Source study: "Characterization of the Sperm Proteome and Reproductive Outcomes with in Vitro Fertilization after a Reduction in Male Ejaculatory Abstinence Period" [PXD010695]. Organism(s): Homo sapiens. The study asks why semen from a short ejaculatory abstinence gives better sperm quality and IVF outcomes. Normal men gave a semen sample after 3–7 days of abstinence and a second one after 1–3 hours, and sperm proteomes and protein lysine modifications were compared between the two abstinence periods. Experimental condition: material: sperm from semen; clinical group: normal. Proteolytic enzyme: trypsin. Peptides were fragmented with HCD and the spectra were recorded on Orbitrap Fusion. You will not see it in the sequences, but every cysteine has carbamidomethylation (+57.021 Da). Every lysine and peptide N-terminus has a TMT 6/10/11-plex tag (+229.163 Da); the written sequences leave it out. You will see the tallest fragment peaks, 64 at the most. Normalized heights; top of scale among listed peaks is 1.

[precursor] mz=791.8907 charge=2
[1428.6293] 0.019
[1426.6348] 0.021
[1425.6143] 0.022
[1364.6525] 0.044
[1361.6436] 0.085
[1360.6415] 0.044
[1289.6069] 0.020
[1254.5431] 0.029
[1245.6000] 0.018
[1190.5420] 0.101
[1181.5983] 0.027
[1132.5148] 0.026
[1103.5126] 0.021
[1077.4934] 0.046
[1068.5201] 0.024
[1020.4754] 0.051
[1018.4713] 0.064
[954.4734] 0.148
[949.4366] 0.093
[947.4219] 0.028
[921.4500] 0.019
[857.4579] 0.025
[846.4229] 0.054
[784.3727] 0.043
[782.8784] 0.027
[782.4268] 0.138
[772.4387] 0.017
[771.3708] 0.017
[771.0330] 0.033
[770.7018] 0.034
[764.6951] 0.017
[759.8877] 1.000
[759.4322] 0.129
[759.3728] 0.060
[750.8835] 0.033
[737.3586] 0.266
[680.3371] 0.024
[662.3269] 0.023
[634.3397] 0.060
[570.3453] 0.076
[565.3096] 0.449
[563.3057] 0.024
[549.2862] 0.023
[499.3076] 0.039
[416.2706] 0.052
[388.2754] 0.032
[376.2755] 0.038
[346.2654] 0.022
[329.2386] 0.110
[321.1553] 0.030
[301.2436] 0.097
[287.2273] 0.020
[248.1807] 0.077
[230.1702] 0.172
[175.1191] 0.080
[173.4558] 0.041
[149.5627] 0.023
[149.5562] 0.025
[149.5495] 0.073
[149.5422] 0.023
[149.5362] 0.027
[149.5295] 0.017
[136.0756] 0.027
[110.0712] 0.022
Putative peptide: VSM(+15.99)APDGN(+0.98)GGLYR
Certainty: near certain, 99%
Modified residues: oxidation on M3 and deamidation on N8 | Elemental formula: C64[13C]4H108N17[15N]O23S | Bonds covered: 10 of 12 | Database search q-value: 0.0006 | Organism: Homo sapiens | Measured neutral mass: 1581.767 Da | Residues the ladder does not order: P5-D6
Labelled peaks: 175.12 is y1 | 565.31 is y5 | 680.34 is y6 | 737.36 is y7 | 949.44 is y9 | 1020.48 is y10 | 1254.54 is y12 | 329.24 is b1 | 416.27 is b2 | 563.31 is b3 | 634.34 is b4 | 846.42 is b6 | 1018.47 is b8 | 1132.51 is b10 | 1245.60 is b11 | 321.16 is y2-NH3 | 1103.51 is y11-CH4SO | 1190.54 is y12-CH4SO | 499.31 is b3-CH4SO | 570.35 is b4-CH4SO | 782.43 is b6-CH4SO | 954.47 is b8-CH4SO | 1068.52 is b10-CH4SO | 1181.60 is b11-CH4SO | 301.24 is a1 | 388.28 is a2 | 759.89 is precursor-CH4SO 2+ | 782.88 is precursor-H2O 2+ | 136.08 is Imm-Y | 230.17 is intact tag